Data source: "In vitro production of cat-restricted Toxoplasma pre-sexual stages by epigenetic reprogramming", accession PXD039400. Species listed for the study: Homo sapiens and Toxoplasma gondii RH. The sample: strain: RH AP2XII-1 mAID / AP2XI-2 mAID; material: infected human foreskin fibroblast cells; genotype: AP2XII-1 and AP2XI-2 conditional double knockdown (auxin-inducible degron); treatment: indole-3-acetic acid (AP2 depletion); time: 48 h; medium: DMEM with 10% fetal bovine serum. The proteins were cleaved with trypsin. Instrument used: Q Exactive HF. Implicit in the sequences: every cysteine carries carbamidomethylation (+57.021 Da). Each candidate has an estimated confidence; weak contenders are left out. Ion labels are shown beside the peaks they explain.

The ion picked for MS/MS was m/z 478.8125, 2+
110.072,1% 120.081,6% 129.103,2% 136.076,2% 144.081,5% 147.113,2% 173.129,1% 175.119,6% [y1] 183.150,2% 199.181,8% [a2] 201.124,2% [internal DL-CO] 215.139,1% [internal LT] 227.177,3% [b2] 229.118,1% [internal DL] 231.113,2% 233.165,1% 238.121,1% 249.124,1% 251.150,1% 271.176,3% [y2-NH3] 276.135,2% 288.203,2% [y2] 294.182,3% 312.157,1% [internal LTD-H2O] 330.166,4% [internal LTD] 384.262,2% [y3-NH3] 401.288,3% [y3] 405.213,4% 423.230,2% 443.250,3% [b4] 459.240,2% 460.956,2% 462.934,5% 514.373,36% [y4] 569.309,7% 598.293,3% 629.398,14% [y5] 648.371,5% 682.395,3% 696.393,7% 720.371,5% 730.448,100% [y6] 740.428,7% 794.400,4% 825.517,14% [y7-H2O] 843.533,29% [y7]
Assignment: LLTDLLIR
Match probability: 99%
Modifications: none
Molecular formula: C44H81N11O12
Precursor mass error: +4.0 ppm
Explained intensity: 72%
Backbone bonds with an ion: 7 of 7
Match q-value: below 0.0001
Neutral mass: 955.610 Da